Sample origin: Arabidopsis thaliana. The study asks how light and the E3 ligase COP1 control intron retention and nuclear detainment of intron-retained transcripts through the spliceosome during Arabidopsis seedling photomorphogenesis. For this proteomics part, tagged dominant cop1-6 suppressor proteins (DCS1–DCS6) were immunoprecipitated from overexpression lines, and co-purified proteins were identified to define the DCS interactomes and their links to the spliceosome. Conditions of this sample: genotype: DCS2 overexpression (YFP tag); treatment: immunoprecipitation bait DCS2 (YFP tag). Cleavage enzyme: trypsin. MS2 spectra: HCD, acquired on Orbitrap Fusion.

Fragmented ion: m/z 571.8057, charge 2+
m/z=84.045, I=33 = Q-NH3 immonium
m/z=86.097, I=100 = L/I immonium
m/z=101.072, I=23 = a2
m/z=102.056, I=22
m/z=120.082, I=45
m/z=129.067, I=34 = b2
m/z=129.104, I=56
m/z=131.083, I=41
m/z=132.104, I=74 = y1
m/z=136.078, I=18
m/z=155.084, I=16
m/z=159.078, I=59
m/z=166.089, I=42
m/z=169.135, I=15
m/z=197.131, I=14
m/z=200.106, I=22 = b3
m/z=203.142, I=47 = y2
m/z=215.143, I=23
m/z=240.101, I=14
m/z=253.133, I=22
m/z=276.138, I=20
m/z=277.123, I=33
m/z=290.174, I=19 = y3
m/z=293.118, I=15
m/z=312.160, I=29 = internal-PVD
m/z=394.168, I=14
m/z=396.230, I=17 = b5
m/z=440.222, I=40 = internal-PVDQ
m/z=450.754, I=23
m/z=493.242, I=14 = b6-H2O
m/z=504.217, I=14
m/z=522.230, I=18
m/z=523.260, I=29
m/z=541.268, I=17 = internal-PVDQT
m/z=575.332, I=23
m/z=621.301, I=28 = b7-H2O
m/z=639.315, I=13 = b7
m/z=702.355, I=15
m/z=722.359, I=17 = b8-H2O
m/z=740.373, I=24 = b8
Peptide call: AGAPVDQTISAL
Match probability: 0.99
Also possible: none in contention
Formula: C49H83N13O18
Calculated mass: 1141.5979 Da
Mass error: -0.9 ppm
Explained intensity: 48%
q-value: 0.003
Measured neutral mass: 1141.597 Da
Residues whose order the peaks leave open: A1-G2, P4-V5, D6-Q7